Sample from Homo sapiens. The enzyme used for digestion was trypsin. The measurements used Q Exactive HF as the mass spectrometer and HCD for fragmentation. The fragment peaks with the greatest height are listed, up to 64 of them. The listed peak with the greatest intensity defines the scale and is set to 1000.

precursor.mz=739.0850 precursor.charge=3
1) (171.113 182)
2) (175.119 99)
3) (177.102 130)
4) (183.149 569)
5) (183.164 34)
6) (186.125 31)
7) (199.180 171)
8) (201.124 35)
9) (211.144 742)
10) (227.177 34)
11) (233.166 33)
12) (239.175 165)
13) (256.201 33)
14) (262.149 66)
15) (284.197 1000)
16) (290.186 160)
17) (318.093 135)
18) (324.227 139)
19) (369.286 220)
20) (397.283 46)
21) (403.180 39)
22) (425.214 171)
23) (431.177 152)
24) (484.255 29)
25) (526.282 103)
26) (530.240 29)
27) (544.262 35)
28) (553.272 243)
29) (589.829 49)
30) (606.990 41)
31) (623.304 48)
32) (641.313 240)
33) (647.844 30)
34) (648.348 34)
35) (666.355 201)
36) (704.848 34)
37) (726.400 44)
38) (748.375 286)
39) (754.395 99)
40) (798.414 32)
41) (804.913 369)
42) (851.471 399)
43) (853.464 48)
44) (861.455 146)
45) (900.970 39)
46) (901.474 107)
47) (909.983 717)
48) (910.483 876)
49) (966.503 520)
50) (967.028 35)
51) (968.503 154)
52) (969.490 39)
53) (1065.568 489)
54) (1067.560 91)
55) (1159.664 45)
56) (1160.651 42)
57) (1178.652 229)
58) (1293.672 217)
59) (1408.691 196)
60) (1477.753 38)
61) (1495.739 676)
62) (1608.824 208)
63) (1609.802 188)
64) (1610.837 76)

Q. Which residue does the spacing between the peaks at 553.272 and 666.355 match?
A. The distance between the peaks is 113.083, which fits the residue mass of leucine or isoleucine (L/I), 113.084.

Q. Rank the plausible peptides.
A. LGLIPLISDDIVDK[Carbamidomethyl]LQYSR (confidence 90%)

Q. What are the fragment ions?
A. 171.113 b2 | 175.119 y1 | 183.149 int. IP-CO | 199.180 int. LI-CO | 201.124 int. IS | 211.144 int. IP | 227.177 int. LI | 256.201 a3 | 262.149 y2 | 284.197 b3 | 318.093 int. SDD | 324.227 int. LIP | 369.286 a4 | 397.283 b4 | 425.214 y3 | 431.177 int. ISDD | 553.272 y4 | 589.829 y9++ | 641.313 int. PLISDD | 648.348 y5-H2O | 666.355 y5 | 748.375 y12++ | 804.913 y13++ | 851.471 y6 | 861.455 y14++ | 900.970 y15-H2O++ | 901.474 y15-NH3++ | 909.983 y15++ | 910.483 y15++ M+1 | 966.503 y7 | 1065.568 y8 | 1160.651 y9-H2O | 1178.652 y9 | 1293.672 y10 | 1495.739 y12 | 1608.824 y13

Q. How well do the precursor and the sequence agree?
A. Since the calculated m/z is 739.0826, the error works out to +3.2 ppm.

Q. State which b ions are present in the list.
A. b2, b3 and b4.

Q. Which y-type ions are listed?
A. y1, y2, y3, y4, y5, y6, y7, y8, y9, y10, y12, y13, y14 and y15.